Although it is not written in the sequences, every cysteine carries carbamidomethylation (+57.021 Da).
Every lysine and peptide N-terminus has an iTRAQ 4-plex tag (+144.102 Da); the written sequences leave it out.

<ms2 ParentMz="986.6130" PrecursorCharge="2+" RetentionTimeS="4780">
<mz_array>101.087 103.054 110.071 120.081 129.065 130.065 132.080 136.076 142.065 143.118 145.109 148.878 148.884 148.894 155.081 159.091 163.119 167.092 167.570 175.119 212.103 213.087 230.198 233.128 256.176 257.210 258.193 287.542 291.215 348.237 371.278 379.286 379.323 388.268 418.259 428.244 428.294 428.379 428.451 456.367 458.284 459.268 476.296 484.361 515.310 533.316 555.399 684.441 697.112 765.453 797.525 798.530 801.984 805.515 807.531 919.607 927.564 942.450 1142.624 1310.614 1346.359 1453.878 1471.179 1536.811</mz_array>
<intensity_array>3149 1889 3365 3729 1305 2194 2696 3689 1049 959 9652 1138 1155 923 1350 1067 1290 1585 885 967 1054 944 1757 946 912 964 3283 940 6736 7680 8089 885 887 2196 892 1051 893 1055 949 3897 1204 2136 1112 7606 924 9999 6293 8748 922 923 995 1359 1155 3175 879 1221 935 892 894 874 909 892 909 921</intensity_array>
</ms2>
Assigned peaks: y1 +K at 291.215 | y2 +G at 348.237 | y3 +Q at 476.296 | y4 +G at 533.316 | y5 +K at 805.515 | b1 +I at 258.193 | b2 +L at 371.278 | b3 +L at 484.361 | b4 +A at 555.399 | b5 +E at 684.441 | b6 +L at 797.525 | y3-18 at 458.284 | y3-17 at 459.268 | a1 at 230.198 | a3 at 456.367 | tag ion at 145.109
Match: ILLAELEQLKGQGK
Confidence: confident
Calculated mass: 1971.2094 Da | Intensity explained: 56% | Bonds covered: 11 of 13 | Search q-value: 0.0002 | Protein: Vimentin (VIM, P08670) | Observed mass: 1971.211 Da

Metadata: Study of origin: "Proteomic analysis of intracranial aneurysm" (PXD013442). The sample was obtained from Homo sapiens. The sample: material: brain vessel tissue; groups in itraq mix: control and three intracranial aneurysm subgroups (pooled). Digestion: trypsin. Recorded with HCD fragmentation (instrument: LTQ Orbitrap).